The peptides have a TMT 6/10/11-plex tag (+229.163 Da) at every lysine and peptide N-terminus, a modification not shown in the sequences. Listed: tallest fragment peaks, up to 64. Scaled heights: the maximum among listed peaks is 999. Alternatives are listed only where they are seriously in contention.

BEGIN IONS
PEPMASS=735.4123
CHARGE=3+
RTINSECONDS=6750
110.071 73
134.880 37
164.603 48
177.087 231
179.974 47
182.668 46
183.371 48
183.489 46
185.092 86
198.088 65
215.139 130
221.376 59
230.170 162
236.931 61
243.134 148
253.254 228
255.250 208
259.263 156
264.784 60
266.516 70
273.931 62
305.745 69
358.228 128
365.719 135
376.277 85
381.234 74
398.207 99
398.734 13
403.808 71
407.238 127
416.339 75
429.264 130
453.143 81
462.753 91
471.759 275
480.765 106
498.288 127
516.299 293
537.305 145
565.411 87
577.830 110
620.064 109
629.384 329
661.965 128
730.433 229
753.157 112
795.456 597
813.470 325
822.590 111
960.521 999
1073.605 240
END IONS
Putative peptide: QASITTELIEIISGASALTG - high
Monoisotopic mass: 2203.2150 Da; Bonds covered: 8 of 19; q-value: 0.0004; Protein match: ATP synthase subunit gamma, mitochondrial (KIW84_040333, A0A9D4X9X4); Position in protein: 307-326; Taxon: Pisum sativum; Observed mass: 2203.215 Da; Residues whose order the peaks leave open: T6-E7, I9-L18, T19-G20
Annotation: y2 = 177.087, int IT = 215.139, intact tag = 230.170, int EL = 243.134, b1 = 358.228, b2 = 429.264, b3-H2O = 498.288, b3 = 516.299, b4 = 629.384, b5 = 730.433, b6-H2O = 813.470, b7 = 960.521, b8 = 1073.605

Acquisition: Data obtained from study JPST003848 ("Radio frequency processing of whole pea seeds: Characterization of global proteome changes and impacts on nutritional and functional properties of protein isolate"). Material from Lathyrus oleraceus subsp. oleraceus was analysed. Digestion enzyme: trypsin. Spectrometer: Q Exactive.